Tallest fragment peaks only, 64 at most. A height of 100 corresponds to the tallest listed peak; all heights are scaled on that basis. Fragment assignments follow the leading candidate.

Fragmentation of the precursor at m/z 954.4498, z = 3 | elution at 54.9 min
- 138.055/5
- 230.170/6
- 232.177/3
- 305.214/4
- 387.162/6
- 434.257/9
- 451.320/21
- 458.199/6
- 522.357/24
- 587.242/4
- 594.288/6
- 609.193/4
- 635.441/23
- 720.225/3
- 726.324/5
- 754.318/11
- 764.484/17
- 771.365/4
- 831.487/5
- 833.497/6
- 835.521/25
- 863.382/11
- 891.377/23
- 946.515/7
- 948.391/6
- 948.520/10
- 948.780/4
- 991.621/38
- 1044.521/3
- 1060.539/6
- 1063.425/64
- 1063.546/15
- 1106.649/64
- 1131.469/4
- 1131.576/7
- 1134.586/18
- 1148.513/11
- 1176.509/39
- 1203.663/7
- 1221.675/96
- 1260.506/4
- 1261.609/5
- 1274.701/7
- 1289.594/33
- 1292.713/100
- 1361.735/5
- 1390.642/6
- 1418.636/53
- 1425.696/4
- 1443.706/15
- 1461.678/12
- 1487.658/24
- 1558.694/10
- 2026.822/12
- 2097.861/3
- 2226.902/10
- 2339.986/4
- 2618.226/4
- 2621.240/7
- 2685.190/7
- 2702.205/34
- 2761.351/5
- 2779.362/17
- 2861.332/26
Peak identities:
y1 +K(tmtpro)	451.320
y2 +A	522.357
y3 +L	635.441
y4 +E	764.484
y5 +A	835.521
y6 +R	991.621
y7 +D	1106.649
y8 +D	1221.675
y9 +A	1292.713
y10 +C(triox)	1443.706
b1 +(tmtpro)-E	434.257
b2 +C(cam)	594.288
b3 +C(cam)	754.318
b4 +H	891.377
b5 +G	948.391
b6 +D	1063.425
b7 +L	1176.509
b8 +L	1289.594
b9 +E	1418.636
b14	2026.822
b15 +A	2097.861
b16 +E	2226.902
b17 +L	2339.986
y8-H2O	1203.663
y9-H2O	1274.701
y10-H2O	1425.696
a3	726.324
a4	863.382
a7	1148.513
a9	1390.642
parent-NH3+++	948.780
parent	2861.332
internal-DDR	387.162
internal-ADDR	458.199
tag ion	305.214
Hits:
  (tmtpro)-EC(cam)C(cam)HGDLLEC(triox)ADDRAELAK(tmtpro) (confidence 0.90)
PTMs: a TMTpro tag on the N-terminus, carbamidomethylation on C2, carbamidomethylation on C3, trioxidation on C10 and a TMTpro tag on K19 | Theoretical neutral mass: 2860.3287 Da | Matched intensity: 76% | Backbone bonds with an ion: 18 of 18 | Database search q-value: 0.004 | Species: Rattus norvegicus | Neutral mass: 2860.328 Da

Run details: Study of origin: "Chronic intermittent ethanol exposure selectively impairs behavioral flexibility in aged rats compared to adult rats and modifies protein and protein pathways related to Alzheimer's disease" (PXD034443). The sample material stems from Rattus norvegicus. Conditions of this sample: material: hippocampus; time: aged (70 weeks old at start); tmt mix: ethanol gavage and water gavage rats; fraction: 7. The protease here was trypsin. Spectrometer: Q Exactive HF.